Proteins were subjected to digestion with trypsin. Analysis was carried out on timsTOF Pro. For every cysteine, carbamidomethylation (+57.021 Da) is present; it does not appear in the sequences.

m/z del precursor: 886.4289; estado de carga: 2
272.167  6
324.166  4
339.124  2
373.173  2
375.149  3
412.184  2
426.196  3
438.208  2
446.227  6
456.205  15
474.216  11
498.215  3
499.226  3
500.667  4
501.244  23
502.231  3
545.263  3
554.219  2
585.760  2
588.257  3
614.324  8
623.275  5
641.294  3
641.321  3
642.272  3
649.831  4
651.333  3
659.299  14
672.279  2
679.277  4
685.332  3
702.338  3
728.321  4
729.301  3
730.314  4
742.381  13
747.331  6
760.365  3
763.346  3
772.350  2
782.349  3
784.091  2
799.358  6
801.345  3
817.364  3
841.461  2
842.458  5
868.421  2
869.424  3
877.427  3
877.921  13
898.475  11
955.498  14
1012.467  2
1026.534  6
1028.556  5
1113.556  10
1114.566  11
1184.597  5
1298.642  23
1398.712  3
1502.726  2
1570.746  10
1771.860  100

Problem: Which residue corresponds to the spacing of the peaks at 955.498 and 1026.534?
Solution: Subtraction gives 71.036, which matches the residue mass of alanine (A) (71.037).

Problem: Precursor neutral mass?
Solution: Taking the proton mass 1.00728 off the m/z and then multiplying by 2 gives 1770.843 Da.

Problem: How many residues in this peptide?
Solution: It contains 18 residues.

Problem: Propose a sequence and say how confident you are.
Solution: TTDGVNASAGGVQINDPR (firm)

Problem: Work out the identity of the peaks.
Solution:
y2: 272.167
internal TDGV: 373.173
b4: 375.149
b5-18: 456.205
b5: 474.216
y4: 501.244
b6: 588.257
y5: 614.324
b7-18: 641.294
y13-17^2: 641.321
b7-17: 642.272
y13^2: 649.831
b7: 659.299
b8-18: 728.321
b8-17: 729.301
y6: 742.381
b9-18: 799.358
b9: 817.364
y7: 841.461
precursor-18^2: 877.427
precursor-17^2: 877.921
y8: 898.475
y9: 955.498
b12-18: 1012.467
y10: 1026.534
y11: 1113.556
y11 M+1: 1114.566
y12: 1184.597
y13: 1298.642
precursor: 1771.860